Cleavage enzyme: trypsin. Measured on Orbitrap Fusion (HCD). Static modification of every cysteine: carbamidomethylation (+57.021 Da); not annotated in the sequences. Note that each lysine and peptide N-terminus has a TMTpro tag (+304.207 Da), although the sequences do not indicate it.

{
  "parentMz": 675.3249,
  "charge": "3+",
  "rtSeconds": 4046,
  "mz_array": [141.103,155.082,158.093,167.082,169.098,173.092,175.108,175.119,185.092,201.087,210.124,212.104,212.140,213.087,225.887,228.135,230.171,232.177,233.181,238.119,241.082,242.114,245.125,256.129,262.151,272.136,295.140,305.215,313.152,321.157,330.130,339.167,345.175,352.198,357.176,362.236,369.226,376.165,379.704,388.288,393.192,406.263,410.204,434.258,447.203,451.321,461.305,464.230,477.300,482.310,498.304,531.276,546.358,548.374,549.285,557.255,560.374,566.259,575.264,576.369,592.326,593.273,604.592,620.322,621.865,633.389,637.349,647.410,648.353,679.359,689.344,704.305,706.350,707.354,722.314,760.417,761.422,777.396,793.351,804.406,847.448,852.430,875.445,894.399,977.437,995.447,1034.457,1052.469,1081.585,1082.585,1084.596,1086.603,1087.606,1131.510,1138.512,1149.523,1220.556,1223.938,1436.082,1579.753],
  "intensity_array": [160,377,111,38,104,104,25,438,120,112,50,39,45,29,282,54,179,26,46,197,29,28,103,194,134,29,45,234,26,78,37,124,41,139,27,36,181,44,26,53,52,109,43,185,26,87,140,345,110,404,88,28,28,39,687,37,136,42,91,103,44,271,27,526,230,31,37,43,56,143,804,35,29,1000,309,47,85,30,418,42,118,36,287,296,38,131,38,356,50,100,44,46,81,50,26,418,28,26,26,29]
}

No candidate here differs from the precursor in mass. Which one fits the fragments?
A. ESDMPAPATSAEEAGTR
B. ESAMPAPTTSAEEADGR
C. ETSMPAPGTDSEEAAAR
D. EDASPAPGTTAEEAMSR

(D)
Matches (b and y ions) = 2 for A, 3 for B, 2 for C and 19 for D.

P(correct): 99%
Fragment annotation: 707.354: b4+, 689.344: b4-H2O+, 549.285: b2+, 620.322: b3+, 175.119: y1+, 793.351: y7+, 1149.523: y11+, 155.082: int(PG), 1052.469: y10+, 464.230: y4+, 722.314: y6+, 894.399: y8+, 875.445: b6+, 593.273: y5+, 305.215: intact tag, 238.119: int(ASP-H2O), 256.129: int(ASP), 434.258: b1+, 141.103: int(PA-CO), 679.359: a4+, 262.151: y2+, 995.447: y9+, 185.092: int(SP), 847.448: a6+, 201.087: int(AE), 158.093: y1-NH3+, 406.263: a1+, 173.092: int(TA), 169.098: int(PA), 245.125: y2-NH3+, 575.264: y11++, 393.192: y3+, 1131.510: y11-H2O+, 376.165: y3-NH3+, 592.326: a3+, 566.259: y11-H2O++, 804.406: b5+, 1034.457: y10-H2O+, 167.082: int(SP-H2O), 977.437: y9-H2O+, 557.255: int(PGTTAE), 330.130: int(AEE), 704.305: y6-H2O+, 531.276: b2-H2O+, 1220.556: y12+, 357.176: int(PGTT), 447.203: y4-NH3+